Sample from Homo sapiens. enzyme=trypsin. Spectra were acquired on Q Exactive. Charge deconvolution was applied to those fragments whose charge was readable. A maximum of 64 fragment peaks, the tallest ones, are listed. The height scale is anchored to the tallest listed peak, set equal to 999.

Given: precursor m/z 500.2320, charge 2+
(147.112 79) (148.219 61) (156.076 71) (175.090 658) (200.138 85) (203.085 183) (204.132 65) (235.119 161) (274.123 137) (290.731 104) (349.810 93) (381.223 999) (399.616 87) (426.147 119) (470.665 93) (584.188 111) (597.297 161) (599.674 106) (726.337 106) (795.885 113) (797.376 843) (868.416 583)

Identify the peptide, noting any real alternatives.
MAAETDPHK
Probability: 99%

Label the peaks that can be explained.
147.112 y(1), 381.223 y(3), 597.297 y(5), 726.337 y(6), 797.376 y(7), 868.416 y(8), 203.085 b(2), 274.123 b(3), 175.090 a(2), 235.119 int PH

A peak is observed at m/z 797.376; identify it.
mz=797.376; ion=y(7); description=the last 7 residues (AETDPHK), charge 1+

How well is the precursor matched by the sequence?
The deviation from the calculated m/z of 500.2318 is +0.3 ppm.

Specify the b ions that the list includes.
b2 and b3.